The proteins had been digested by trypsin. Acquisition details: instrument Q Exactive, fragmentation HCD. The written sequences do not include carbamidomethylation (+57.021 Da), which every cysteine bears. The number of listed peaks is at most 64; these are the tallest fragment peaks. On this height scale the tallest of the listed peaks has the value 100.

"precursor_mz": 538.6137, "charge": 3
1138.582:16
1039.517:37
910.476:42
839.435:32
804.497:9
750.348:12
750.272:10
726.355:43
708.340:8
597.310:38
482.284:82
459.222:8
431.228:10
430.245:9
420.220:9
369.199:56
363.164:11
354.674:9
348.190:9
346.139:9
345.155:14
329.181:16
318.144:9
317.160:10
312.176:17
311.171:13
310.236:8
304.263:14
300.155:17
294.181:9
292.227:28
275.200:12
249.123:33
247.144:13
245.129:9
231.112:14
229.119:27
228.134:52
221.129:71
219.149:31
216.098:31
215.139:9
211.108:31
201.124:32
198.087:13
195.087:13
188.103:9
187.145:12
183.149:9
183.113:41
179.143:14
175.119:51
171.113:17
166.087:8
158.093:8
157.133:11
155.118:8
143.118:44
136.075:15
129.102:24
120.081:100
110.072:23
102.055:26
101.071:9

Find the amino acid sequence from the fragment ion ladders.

Charge 3+ and m/z 538.6137 put the neutral mass of the precursor at 1612.819 Da.

y-ion ladder, read starting at the C-terminus, from H2O plus a proton (19.018):
y1 175.119: +156.101 = R
y2 312.176: +137.057 = H
y3 369.199: +57.023 = G
y4 482.284: +113.085 = L/I
y5 597.310: +115.026 = D
y6 726.355: +129.045 = E
y7 839.435: +113.080 = L/I
y8 910.476: +71.041 = A
y9 1039.517: +129.041 = E
y10 1138.582: +99.065 = V
Subtracting the last y ion from MH+: 475.24 = an unresolved gap

Reading the b ions from the N-terminus, with a proton (1.007) as the start:
b2 228.134: +227.127 = a gap that could be A + R, or L/I + N, or Q + V
b3 329.181: +101.047 = T

Joining the ladders at b 329.181 and y 1138.582: 147.07 = F

Sequence with mass gaps: <227.127>TFVEALEDLGHR. Mass does not tell L from I, so L stands for either.

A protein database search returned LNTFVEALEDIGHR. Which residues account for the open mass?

LN accounts for the 227.127 gap (calc. 227.127).
Calculated mass 1612.821 Da; observed 1612.819 Da.

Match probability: 99%
Peaks accounted for: 120.081 [Imm-F], 482.284 [y4], 221.129 [TF-CO internal], 369.199 [y3], 228.134 [b2], 175.119 [y1], 143.118 [IG-CO internal], 726.355 [y6], 910.476 [y8], 597.310 [y5], 1039.517 [y9], 249.123 [TF internal], 839.435 [y7], 201.124 [VE-CO internal], 216.098 [NT internal], 219.149 [FV-CO internal], 211.108 [b2-NH3], 229.119 [VE internal], 102.055 [Imm-E], 110.072 [Imm-H], 300.155 [VEA internal], 171.113 [IG internal], 312.176 [y2], 1138.582 [y10], 329.181 [b3], 345.155 [NTF-H2O internal], 231.112 [TF-H2O internal], 247.144 [FV internal], 195.087 [GH internal], 311.171 [b3-H2O], 198.087 [NT-H2O internal], 363.164 [NTF internal], 348.190 [TFV internal], 188.103 [NT-CO internal], 354.674 [y6-H2O 2+], 420.220 [y7 2+], 708.340 [y6-H2O], 158.093 [y1-NH3], 459.222 [b4-NH3]